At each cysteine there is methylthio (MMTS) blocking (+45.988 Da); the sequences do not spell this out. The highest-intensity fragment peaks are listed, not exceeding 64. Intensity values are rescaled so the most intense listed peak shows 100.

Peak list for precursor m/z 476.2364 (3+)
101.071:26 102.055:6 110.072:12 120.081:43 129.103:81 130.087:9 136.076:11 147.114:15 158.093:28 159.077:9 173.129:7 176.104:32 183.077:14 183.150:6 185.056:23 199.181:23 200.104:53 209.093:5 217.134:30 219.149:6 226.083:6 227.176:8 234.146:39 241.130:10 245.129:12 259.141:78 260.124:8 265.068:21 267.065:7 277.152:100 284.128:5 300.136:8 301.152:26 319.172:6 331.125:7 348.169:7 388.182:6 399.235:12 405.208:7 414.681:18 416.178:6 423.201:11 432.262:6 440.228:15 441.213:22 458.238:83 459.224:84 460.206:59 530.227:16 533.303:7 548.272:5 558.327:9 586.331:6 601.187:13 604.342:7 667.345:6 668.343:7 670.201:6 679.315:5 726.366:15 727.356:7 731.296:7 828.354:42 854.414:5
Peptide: LLQPFPSNPHCK 90%
Monoisotopic mass: 1425.6897 Da; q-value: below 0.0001; Precursor neutral mass: 1425.687 Da; Order taken from the database: Q3-F5, S7-N8, P9-C11
Peak assignments: 101.071 imm. Q | 110.072 imm. H | 120.081 imm. F | 129.103 y1-H2O | 130.087 y1-NH3 | 147.114 y1 | 199.181 a2 | 227.176 b2 | 414.681 y7++ | 530.227 y4 | 731.296 y6 | 828.354 y7

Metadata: This sample is of Saccharomyces cerevisiae origin. Recorded for this sample: material: mitochondria; method: Orbitrap Exploris 480, DDA positive mode. The protease used was trypsin.